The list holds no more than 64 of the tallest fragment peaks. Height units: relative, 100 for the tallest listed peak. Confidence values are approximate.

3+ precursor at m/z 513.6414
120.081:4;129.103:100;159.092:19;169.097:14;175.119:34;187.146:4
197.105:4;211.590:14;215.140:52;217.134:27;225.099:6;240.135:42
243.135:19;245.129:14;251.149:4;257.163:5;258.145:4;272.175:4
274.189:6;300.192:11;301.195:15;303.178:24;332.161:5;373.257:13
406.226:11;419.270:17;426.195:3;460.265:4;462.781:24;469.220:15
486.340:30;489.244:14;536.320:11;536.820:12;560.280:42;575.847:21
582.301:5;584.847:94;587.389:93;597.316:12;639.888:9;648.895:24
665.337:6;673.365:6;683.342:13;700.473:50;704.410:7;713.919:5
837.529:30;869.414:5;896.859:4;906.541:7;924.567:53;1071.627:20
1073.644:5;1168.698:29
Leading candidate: IEKPFSHLTIVVR, probability 99%
PTMs: none
Calculated mass: 1537.8980 Da
Precursor error: +2.8 ppm
Cleavages seen: 11 of 12
From protein: Large ribosomal subunit protein uL22 (rplV, Q57CR3)
Residues: 108-120
Precursor neutral mass: 1537.902 Da
Stretches of unproven order: I1-E2
Assigned peaks: 120.081 -> immonium F, 175.119 -> y1, 197.105 -> int(SH-CO), 215.140 -> a2, 217.134 -> int(PF-CO), 225.099 -> int(SH), 240.135 -> int(EK-H2O), 243.135 -> b2, 245.129 -> int(PF), 251.149 -> int(HL), 257.163 -> y2-NH3, 258.145 -> int(EK), 274.189 -> y2, 332.161 -> int(PFS), 373.257 -> y3, 419.270 -> y7^2+, 462.781 -> y8^2+, 469.220 -> int(PFSH), 486.340 -> y4, 536.320 -> y9^2+, 536.820 -> y9^2+ M+1, 575.847 -> y10-H2O^2+, 582.301 -> int(PFSHL), 584.847 -> y10^2+, 587.389 -> y5, 639.888 -> y11-H2O^2+, 648.895 -> y11^2+, 700.473 -> y6, 704.410 -> y12-H2O^2+, 837.529 -> y7, 924.567 -> y8, 1071.627 -> y9

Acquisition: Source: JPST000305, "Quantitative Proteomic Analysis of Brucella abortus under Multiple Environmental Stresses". The sample was prepared from Brucella abortus. The sample: strain: 104-M; material: cells. Protease for the digest: trypsin. The instrument in this experiment was Q Exactive.